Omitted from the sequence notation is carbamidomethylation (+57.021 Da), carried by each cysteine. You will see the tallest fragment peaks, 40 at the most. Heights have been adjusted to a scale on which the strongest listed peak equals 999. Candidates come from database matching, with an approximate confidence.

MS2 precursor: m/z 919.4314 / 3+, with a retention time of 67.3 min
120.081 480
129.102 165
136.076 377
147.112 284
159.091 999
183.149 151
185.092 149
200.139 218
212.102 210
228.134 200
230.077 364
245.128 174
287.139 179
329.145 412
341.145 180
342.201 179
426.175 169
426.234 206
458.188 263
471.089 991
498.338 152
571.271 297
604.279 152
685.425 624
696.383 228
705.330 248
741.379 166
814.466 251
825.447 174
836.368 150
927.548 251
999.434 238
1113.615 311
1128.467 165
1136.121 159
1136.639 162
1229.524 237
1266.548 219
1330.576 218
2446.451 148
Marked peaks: 120.081 is F immonium, 329.145 is b3, 136.076 is Y immonium, 230.077 is b2, 571.271 is b5, 147.112 is y1, 458.188 is b4, 705.330 is y5, 999.434 is y7, 1229.524 is y9, 1330.576 is y10, 342.201 is int VEL, 741.379 is b7, 129.102 is y1-H2O, 1128.467 is y8, 604.279 is y4, 836.368 is y6
Best match: NDVELVAVNDPFITTEYMTYM(+15.99)FK - 0.99
Chemical formula: C125H186N26O40S2; Share of listed intensity explained: 40%; Bonds covered: 13 of 22; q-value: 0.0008; Neutral mass: 2755.272 Da; Order not shown by the fragments: N1-D2, V6-A7, V8-I13, Y20-F22

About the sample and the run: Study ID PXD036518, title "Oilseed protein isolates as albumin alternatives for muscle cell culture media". Sample details: organism: Brassica napus; material: rapeseed protein isolate; extract: alkaline extraction, acid precipitation, soluble at pH 7.2, ultrafiltration 3 kDa. The sample was digested using trypsin. Peptides were fragmented with HCD and the spectra were recorded on Orbitrap Exploris 480.